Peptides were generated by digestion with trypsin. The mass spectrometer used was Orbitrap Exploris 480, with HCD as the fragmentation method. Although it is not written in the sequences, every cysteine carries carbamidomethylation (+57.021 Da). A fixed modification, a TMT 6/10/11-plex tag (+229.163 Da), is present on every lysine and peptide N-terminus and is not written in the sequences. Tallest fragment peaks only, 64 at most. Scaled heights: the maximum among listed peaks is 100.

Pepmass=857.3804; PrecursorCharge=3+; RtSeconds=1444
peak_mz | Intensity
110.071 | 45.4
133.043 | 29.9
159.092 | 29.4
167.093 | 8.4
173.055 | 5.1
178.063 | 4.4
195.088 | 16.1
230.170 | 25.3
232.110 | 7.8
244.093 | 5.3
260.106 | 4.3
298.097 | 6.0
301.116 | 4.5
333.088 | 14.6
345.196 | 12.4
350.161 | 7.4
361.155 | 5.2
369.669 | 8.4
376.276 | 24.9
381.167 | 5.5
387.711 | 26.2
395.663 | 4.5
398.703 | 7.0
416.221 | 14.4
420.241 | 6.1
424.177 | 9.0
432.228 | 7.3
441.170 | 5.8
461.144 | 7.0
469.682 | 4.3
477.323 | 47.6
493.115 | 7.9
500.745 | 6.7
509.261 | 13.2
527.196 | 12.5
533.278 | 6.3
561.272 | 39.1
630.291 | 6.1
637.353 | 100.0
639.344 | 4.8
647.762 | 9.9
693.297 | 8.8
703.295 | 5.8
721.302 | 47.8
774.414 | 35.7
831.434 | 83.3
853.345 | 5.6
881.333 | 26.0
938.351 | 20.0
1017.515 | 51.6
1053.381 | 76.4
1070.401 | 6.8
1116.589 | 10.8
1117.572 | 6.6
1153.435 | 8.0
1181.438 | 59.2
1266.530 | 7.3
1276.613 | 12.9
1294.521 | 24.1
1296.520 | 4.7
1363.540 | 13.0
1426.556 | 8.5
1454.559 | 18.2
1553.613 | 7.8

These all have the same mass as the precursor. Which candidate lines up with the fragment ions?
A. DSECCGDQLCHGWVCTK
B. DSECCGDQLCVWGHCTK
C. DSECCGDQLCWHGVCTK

Pick B, DSECCGDQLCVWGHCTK. The counts of b and y ions that match are 15 for A, 22 for B and 15 for C.

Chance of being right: 0.99
Fragment assignments: 110.07 (imm H) | 133.04 (imm C(cam)) | 159.09 (imm W) | 167.09 (internal-GH-CO) | 173.06 (internal-GD) | 195.09 (internal-GH) | 230.17 (whole tag) | 232.11 (internal-CV-CO) | 244.09 (internal-DQ) | 260.11 (internal-CV) | 298.10 (internal-HC) | 301.12 (internal-GDQ) | 333.09 (internal-CGD) | 345.20 (b1) | 376.28 (y1) | 381.17 (internal-WGH) | 387.71 (y4++) | 416.22 (y5++) | 432.23 (b2) | 461.14 (internal-CGDQ) | 477.32 (y2) | 493.12 (internal-CCGD) | 500.75 (y6-NH3++) | 509.26 (y6++) | 533.28 (a3) | 561.27 (b3) | 630.29 (y8-NH3++) | 637.35 (y3) | 703.30 (b4-H2O) | 721.30 (b4) | 774.41 (y4) | 831.43 (y5) | 881.33 (b5) | 938.35 (b6) | 1017.52 (y6) | 1053.38 (b7) | 1116.59 (y7) | 1181.44 (b8) | 1266.53 (a9) | 1276.61 (y8) | 1294.52 (b9) | 1426.56 (a10) | 1454.56 (b10) | 1553.61 (b11)